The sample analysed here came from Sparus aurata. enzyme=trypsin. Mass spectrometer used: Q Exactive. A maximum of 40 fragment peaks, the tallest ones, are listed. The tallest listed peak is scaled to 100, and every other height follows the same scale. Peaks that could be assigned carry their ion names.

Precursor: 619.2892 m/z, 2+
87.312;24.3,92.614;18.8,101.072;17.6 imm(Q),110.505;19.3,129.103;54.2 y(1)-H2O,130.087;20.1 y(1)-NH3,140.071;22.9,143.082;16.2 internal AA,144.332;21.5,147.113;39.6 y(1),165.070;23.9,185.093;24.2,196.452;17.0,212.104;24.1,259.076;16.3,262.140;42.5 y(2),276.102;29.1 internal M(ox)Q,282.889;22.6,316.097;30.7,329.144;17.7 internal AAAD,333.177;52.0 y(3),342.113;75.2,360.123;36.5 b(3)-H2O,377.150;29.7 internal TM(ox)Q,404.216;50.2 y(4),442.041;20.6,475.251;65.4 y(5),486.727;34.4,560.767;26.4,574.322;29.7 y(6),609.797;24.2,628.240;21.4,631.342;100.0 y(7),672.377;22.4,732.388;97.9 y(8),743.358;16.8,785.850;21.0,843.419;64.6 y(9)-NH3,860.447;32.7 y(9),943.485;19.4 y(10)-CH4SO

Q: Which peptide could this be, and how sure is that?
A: ETM(ox)QTGVAAADK
ID confidence: 0.99

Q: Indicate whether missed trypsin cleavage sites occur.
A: Missed sites: 0.